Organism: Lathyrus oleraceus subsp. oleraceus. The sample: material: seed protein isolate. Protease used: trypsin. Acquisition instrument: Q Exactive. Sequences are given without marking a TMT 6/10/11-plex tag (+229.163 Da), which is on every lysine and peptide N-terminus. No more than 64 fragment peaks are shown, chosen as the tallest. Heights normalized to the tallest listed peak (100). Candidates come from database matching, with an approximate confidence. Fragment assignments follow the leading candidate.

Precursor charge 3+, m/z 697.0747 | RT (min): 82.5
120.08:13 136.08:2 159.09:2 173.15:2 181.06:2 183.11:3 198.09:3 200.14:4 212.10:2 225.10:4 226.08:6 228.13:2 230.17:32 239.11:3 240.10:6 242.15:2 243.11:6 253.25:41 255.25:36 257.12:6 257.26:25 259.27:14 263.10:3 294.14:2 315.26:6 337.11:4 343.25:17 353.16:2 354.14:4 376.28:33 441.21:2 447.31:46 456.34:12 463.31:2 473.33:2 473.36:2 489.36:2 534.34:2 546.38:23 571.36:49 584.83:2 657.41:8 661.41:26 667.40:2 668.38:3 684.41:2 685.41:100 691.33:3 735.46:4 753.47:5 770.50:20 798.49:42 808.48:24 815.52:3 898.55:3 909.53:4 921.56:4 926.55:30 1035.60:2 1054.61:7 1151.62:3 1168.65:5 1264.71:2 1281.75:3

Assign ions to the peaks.
mz,ion
376.28,y1 +K
447.31,y2 +A
546.38,y3 +V
661.41,y4 +D
808.48,y5 +F
921.56,y6 +L
1035.60,y7 +N
343.25,b1 +L
456.34,b2 +L
571.36,b3 +D
685.41,b4 +N
798.49,b5 +I
926.55,b6 +Q
1054.61,b7 +Q
1168.65,b8 +N
1281.75,b9 +L
667.40,b4-H2O
668.38,b4-NH3
909.53,b6-NH3
1151.62,b8-NH3
1264.71,b9-NH3
315.26,a1
657.41,a4
770.50,a5
898.55,a6
200.14,internal-NI-CO
228.13,internal-NI
242.15,internal-IQ
243.11,internal-QN
257.12,internal-QQ
263.10,internal-FD
120.08,F immonium
230.17,tag ion

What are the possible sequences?
LLDNIQQNLFDVAK (very strong, 99%)

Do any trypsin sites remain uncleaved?
No, none.

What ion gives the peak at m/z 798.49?
The ion at m/z 798.49 is b5, corresponding to the first 5 residues (LLDNI), charge 1+.